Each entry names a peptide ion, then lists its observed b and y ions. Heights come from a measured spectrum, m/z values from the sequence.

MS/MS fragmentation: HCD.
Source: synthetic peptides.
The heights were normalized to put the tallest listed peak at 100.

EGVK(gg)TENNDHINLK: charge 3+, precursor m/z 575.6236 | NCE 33
147.113/46 (y1)
187.071/25 (b2)
260.197/19 (y2)
312.695/15 (y5^2+)
370.208/10 (y6^2+)
374.240/39 (y3)
427.230/9 (y7^2+)
484.251/29 (y8^2+)
487.324/35 (y4)
528.278/6 (b4)
548.773/27 (y9^2+)
599.297/100 (y10^2+)
624.383/37 (y5)
720.365/31 (y11^2+)
733.337/5 (b12^2+)
739.410/18 (y6)
758.368/4 (b6)
853.453/20 (y7)
967.496/23 (y8)
1096.538/12 (y9)
1197.586/12 (y10)

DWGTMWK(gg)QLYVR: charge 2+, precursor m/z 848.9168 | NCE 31
175.119/36 (y1)
274.187/26 (y2)
302.114/33 (b2)
359.135/16 (b3)
437.251/47 (y3)
460.183/26 (b4)
550.335/28 (y4)
553.809/24 (y7^2+)
591.223/7 (b5)
619.329/11 (y8^2+)
669.853/10 (y9^2+)
678.393/57 (y5)
698.364/29 (y10^2+)
777.302/11 (b6)
791.403/14 (y11^2+)
920.531/84 (y6)
1019.440/5 (b7)
1106.611/100 (y7)
1147.499/5 (b8)
1237.651/57 (y8)
1338.699/13 (y9)
1395.720/40 (y10)

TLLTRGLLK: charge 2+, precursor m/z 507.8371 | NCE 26
147.113/41 (y1)
215.139/46 (b2)
260.197/16 (y2)
328.223/4 (b3)
378.242/4 (b7^2+)
400.771/28 (y7^2+)
430.302/3 (y4)
457.313/19 (y8^2+)
585.372/4 (b5)
586.404/4 (y5)
642.393/3 (b6)
687.451/31 (y6)
755.477/37 (b7)
800.535/100 (y7)
868.561/71 (b8)
913.619/3 (y8)

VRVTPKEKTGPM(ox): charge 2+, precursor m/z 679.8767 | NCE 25
256.177/20 (b2)
263.106/99 (y2)
320.127/99 (y3)
421.175/97 (y4)
456.293/46 (b4)
548.827/22 (b10^2+)
549.270/45 (y5)
597.354/79 (b11^2+)
678.313/20 (y6)
681.441/30 (b6)
810.483/35 (b7)
903.460/52 (y8)
938.578/100 (b8)
1039.626/61 (b9)
1096.647/72 (b10)
1103.577/21 (y10)

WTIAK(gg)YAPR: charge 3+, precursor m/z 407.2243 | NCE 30
136.589/2 (y2^2+)
175.119/18 (y1)
253.640/3 (y4^2+)
272.172/55 (y2)
288.134/11 (b2)
343.209/55 (y3)
374.709/8 (y5^2+)
401.218/3 (b3)
410.227/8 (y6^2+)
466.769/1 (y7^2+)
472.255/7 (b4)
506.272/100 (y4)
748.410/9 (y5)
819.447/24 (y6)

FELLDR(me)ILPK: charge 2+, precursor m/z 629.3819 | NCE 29
147.113/4 (y1)
244.166/83 (y2)
277.118/22 (b2)
357.250/6 (y3)
390.202/7 (b3)
394.719/2 (b6^2+)
434.784/1 (y7^2+)
451.261/5 (b7^2+)
491.326/17 (y8^2+)
507.803/2 (b8^2+)
555.848/6 (y9^2+)
556.329/2 (b9^2+)
618.313/3 (b5)
640.450/9 (y5)
755.477/9 (y6)
788.430/6 (b6)
868.561/14 (y7)
901.514/14 (b7)
981.646/23 (y8)
1014.598/100 (b8)
1110.688/3 (y9)

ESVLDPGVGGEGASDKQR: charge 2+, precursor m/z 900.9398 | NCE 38
175.119/18 (y1)
217.082/18 (b2)
303.178/6 (y2)
316.150/16 (b3)
431.272/54 (y3)
502.741/6 (y10^2+)
544.261/2 (b5)
546.299/3 (y4)
552.276/5 (y11^2+)
580.786/3 (y12^2+)
629.313/31 (y13^2+)
633.331/8 (y5)
704.369/5 (y6)
761.390/32 (y7)
890.433/6 (y8)
947.454/15 (y9)
1004.476/67 (y10)
1103.544/12 (y11)
1160.565/22 (y12)
1257.618/100 (y13)
1372.645/5 (y14)
1485.729/3 (y15)

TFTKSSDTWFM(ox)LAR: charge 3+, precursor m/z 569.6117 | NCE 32
175.119/15 (y1)
246.156/14 (y2)
249.123/16 (b2)
253.641/3 (y4^2+)
327.176/22 (y5^2+)
350.171/3 (b3)
359.240/38 (y3)
420.215/3 (y6^2+)
506.276/58 (y4)
527.746/1 (b9^2+)
565.298/3 (b5)
652.330/2 (b6)
653.344/100 (y5)
679.332/5 (y11^2+)
729.856/14 (y12^2+)
731.340/3 (b12^2+)
767.357/12 (b7)
803.390/1 (y13^2+)
839.423/12 (y6)
868.405/21 (b8)
940.471/4 (y7)
1054.484/11 (b9)
1055.498/6 (y8)
1142.530/2 (y9)
1201.552/1 (b10)
1229.562/10 (y10)

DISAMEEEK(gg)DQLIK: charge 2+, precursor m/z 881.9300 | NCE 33
147.113/42 (y1)
229.118/82 (b2)
260.197/27 (y2)
316.150/42 (b3)
373.281/16 (y3)
387.187/33 (b4)
501.340/36 (y4)
518.228/10 (b5)
616.366/34 (y5)
688.840/18 (y10^2+)
724.359/12 (y11^2+)
767.875/22 (y12^2+)
858.504/38 (y6)
987.547/60 (y7)
1116.589/80 (y8)
1245.632/100 (y9)
1376.673/69 (y10)
1447.710/27 (y11)
1534.742/32 (y12)

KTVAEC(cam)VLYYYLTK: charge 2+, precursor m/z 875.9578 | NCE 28
147.113/36 (y1)
230.150/43 (b2)
248.160/100 (y2)
329.218/21 (b3)
361.245/57 (y3)
400.255/29 (b4)
524.308/57 (y4)
529.298/36 (b5)
532.776/14 (b9^2+)
614.308/21 (b10^2+)
687.371/50 (y5)
689.329/14 (b6)
695.839/14 (b11^2+)
788.397/29 (b7)
802.905/14 (b13^2+)
850.435/64 (y6)
901.481/43 (b8)
963.519/57 (y7)
1062.587/29 (y8)
1064.544/57 (b9)
1222.618/64 (y9)
1227.608/57 (b10)
1351.660/57 (y10)
1390.671/50 (b11)
1422.697/79 (y11)
1503.755/29 (b12)
1521.766/57 (y12)
1604.803/14 (b13)
1622.813/43 (y13)